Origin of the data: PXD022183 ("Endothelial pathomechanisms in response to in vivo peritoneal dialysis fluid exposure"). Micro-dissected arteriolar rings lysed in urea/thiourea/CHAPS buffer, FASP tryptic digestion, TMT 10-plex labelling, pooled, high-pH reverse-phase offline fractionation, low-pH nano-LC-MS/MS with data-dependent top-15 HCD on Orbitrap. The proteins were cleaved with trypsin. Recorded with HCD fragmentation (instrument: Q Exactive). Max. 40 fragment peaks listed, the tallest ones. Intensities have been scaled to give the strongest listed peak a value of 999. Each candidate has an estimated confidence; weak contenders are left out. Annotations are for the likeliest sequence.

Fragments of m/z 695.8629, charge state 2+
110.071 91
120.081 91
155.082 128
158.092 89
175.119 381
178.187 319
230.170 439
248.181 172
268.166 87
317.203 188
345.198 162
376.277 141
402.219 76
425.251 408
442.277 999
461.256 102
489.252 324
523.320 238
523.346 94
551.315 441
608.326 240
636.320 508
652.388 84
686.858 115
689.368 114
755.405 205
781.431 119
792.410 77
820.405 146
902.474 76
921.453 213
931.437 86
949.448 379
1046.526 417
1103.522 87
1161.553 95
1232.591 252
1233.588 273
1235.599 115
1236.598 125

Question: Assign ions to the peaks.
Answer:
y1+ +R: 175.119
y4+ +PGL: 442.277
y7+ +PSE: 755.405
y8+ +F: 902.474
y10+ +GS: 1046.526
b1+ +[+229.1629]-D: 345.198
b2+ +G: 402.219
b3+ +S: 489.252
b4+ +F: 636.320
b6+ +PS: 820.405
b7+ +E: 949.448
b9+ +PG: 1103.522
y1-NH3+: 158.092
y4-NH3+: 425.251
b7-H2O+: 931.437
a1+: 317.203
a3+: 461.256
a4+: 608.326
a6+: 792.410
a7+: 921.453
precursor-H2O++: 686.858
internal PG: 155.082
internal PGL: 268.166
immonium F: 120.081
cleaved tag: 230.170

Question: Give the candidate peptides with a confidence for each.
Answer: [+229.1629]-DGSFPSEPGLR
How sure: 0.99

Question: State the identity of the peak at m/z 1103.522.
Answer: The peak at m/z 1103.522 belongs to b9+, i.e. the first 9 residues (DGSFPSEPG), charge 1+.

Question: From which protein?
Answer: Cdc42 effector protein 1 (CDC42EP1, Q00587), residues 178 to 188.

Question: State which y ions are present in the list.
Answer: y1, y4, y7, y8 and y10.

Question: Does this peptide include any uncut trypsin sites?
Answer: No missed sites.